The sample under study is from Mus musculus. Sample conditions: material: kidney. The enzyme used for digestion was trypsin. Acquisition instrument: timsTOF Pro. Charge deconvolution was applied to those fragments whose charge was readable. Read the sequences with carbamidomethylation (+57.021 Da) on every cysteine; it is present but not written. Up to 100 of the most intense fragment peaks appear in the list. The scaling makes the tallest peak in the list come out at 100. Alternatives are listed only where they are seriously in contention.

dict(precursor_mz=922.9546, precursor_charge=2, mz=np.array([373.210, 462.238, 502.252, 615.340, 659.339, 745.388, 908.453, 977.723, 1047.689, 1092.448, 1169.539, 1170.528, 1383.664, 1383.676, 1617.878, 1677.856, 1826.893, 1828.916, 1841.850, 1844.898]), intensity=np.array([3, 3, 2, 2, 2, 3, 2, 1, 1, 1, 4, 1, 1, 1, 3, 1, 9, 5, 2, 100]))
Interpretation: QSVFK(hib)DFYELEPEK
P(correct): 40%
Neutral mass: 1843.895 Da
Annotated peaks: 1844.898: precursor+ | 1169.539: y9+ | 373.210: y3+ | 462.238: b4+ | 615.340: y5+ | 502.252: y4+ | 659.339: b5-NH3+ | 1383.664: y10+